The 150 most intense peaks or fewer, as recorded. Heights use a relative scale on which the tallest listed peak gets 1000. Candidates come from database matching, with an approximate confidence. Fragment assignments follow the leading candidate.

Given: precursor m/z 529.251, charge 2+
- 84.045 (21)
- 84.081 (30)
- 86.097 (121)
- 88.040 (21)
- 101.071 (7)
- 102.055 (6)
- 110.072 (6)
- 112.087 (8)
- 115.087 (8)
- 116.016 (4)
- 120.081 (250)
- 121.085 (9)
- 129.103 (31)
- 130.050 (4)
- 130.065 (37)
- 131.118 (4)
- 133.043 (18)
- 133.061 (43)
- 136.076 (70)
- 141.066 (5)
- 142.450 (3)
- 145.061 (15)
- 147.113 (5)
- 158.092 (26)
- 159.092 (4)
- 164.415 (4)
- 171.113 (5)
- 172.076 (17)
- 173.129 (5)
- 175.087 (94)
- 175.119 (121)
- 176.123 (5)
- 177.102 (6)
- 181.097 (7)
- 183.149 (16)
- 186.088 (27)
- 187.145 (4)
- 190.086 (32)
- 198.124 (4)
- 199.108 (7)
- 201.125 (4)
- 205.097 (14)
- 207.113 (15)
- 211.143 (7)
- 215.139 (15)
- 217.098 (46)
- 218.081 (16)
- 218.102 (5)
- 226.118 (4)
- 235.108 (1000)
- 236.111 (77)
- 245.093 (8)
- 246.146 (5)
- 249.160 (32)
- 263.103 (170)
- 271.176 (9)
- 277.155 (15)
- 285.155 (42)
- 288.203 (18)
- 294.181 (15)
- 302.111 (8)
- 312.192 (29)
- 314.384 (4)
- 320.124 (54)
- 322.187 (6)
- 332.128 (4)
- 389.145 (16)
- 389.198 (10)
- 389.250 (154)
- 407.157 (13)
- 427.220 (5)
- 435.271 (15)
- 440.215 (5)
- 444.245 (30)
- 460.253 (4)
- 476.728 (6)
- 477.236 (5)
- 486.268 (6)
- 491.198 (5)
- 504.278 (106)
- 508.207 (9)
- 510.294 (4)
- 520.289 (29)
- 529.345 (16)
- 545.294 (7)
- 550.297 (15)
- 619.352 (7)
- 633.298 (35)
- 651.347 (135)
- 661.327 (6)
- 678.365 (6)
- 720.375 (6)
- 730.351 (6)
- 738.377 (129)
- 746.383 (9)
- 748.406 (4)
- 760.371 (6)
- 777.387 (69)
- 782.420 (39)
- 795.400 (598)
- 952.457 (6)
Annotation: [(175.119, "y1 +R"), (288.203, "y2 +L"), (389.250, "y3 +T"), (504.278, "y4 +D"), (651.347, "y5 +F"), (738.377, "y6 +S"), (795.400, "y7 +G"), (263.103, "b2 +DF"), (320.124, "b3 +G"), (407.157, "b4 +S"), (158.092, "y1-NH3"), (271.176, "y2-NH3"), (486.268, "y4-H2O"), (777.387, "y7-H2O"), (389.198, "y7-H2O²⁺"), (245.093, "b2-H2O"), (302.111, "b3-H2O"), (389.145, "b4-H2O"), (88.040, "a1"), (235.108, "a2"), (145.061, "internal-GS"), (177.102, "internal-FG-CO"), (187.145, "internal-TL-CO"), (205.097, "internal-FG"), (215.139, "internal-TL"), (477.236, "internal-FDTL"), (86.097, "immonium L/I"), (112.087, "immonium R-NH3"), (120.081, "immonium F"), (121.085, "immonium F M+1"), (176.123, "y1 M+1"), (236.111, "a2 M+1")]
What it could be: {"DFGSFDTLR": 0.99}
Elemental formula: C47H68N12O16 | Theoretical neutral mass: 1056.4876 Da | Bonds covered: 7 of 8 | Measured neutral mass: 1056.487 Da

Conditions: Source species: Verticillium dahliae JR2. Sample conditions: strain: JR2; material: mycelium; medium: simulated xylem medium; time: 2 days; extract: GFP pull-down eluate. Proteins were cut into peptides with trypsin. Mass spectrometer used: Q Exactive HF. Peaks come from MaxQuant's processed lists, in which most multiply charged fragments are given as 1+.